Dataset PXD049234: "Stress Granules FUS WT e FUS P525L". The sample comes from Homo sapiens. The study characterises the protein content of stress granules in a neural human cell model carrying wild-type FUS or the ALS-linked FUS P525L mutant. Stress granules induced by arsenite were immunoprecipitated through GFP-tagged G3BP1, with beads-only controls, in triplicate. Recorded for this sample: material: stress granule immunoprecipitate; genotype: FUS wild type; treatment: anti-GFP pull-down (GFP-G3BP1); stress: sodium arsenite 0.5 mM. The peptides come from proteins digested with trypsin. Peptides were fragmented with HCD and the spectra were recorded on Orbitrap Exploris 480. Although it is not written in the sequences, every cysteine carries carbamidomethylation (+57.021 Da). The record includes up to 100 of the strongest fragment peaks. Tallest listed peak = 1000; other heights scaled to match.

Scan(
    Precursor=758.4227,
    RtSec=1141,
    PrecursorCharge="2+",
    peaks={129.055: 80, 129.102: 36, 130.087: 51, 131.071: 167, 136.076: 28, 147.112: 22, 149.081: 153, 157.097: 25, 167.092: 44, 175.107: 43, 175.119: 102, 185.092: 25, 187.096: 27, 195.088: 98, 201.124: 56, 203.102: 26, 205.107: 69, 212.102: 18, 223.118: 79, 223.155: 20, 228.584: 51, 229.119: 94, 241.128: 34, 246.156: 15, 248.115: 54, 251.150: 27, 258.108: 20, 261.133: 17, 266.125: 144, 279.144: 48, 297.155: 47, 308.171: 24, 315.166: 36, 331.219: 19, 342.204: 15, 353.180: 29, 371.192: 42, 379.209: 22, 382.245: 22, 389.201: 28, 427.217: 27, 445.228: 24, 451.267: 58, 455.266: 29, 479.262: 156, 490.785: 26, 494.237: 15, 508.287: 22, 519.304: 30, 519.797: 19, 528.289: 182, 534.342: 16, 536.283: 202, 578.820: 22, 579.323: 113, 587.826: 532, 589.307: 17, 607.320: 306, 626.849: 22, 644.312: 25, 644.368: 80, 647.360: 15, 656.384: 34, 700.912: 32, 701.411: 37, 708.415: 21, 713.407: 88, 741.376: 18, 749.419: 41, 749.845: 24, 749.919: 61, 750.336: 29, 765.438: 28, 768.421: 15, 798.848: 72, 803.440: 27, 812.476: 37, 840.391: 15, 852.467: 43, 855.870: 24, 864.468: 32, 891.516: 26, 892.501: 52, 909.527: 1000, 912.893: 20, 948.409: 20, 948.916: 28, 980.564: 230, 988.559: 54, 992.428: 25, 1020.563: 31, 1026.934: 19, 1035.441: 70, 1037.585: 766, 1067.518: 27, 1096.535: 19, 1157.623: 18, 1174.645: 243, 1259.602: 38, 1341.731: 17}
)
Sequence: DLIHGAPVGKPAANR (0.99)
Formula: C66H110N22O19; Calculated mass: 1514.8318 Da; Intensity explained: 72%; Cleavages seen: 11 of 14; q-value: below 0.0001; From protein: Structural maintenance of chromosomes protein 1A (SMC1A, Q14683); Location: 63-77; Residues the ladder does not order: P11-N14
Fragment assignments: 909.527 is y9, 1037.585 is y11, 587.826 is y12(2+), 607.320 is b6, 1174.645 is y12, 980.564 is y10, 536.283 is b5, 528.289 is y5, 479.262 is b4, 266.125 is int HGA, 579.323 is a6, 175.119 is y1, 195.088 is int HG, 229.119 is b2, 713.407 is y7, 644.368 is y13(2+), 749.919 is precursor-H2O(2+)+i, 451.267 is a4, 201.124 is a2, 988.559 is b10, 892.501 is y9-NH3, 167.092 is int HG-CO, 749.419 is precursor-H2O(2+), 812.476 is y8, 701.411 is y14(2+)+i, 129.102 is int VG-CO, 656.384 is y6, 700.912 is y14(2+), 1020.563 is y11-NH3, 455.266 is y9(2+), 251.150 is int IH, 803.440 is b8, 490.785 is y10(2+), 157.097 is int VG, 308.171 is int IHG, 379.209 is int IHGA, 382.245 is int PVGK, 508.287 is a5, 223.155 is int IH-CO, 1157.623 is y12-NH3, 1341.731 is b14, 589.307 is b6-H2O, 342.204 is b3
Another precursor seems to contribute: QEYDESGPSIVHR/2 at m/z 758.85, with 258.108 is b2, 708.415 is y6, 765.438 is y7, 852.467 is y8, 1096.535 is y10, 1259.602 is y11